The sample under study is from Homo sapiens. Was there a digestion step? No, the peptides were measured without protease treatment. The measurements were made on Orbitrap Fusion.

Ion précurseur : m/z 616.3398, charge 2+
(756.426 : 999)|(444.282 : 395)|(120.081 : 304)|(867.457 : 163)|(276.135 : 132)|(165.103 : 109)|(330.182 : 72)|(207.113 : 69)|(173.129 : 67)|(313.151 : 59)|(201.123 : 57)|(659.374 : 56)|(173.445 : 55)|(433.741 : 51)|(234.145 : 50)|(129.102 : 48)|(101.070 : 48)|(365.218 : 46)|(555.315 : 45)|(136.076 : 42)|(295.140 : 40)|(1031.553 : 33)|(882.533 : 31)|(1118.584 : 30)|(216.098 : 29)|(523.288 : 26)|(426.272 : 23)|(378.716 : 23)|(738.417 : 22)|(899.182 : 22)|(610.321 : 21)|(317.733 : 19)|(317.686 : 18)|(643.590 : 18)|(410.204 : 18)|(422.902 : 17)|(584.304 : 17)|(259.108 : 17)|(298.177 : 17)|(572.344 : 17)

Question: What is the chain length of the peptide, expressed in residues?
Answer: The peptide has 11 residues.

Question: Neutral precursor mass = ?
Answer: 1230.665 Da, the result of (m/z minus 1.00728) times 2.

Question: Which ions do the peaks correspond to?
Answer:
101.07  imm Q
120.08  imm F
129.10  y1-H2O
173.13  a2
201.12  b2
216.10  int(SQ)
234.15  y2
276.14  int(FQ)
295.14  int(QPS-H2O)
298.18  int(PLS)
313.15  int(QPS)
330.18  b3-H2O
378.72  y7(2+)
410.20  int(PSQP)
426.27  y4-H2O
433.74  y8-H2O(2+)
444.28  y4
523.29  int(PSQPL)
555.32  y5-NH3
572.34  y5
610.32  int(PSQPLS)
659.37  y6
738.42  y7-H2O
756.43  y7
867.46  y8-NH3
1031.55  y9
1118.58  y10

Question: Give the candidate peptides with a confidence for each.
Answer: LSFQPSQPLSK (99%)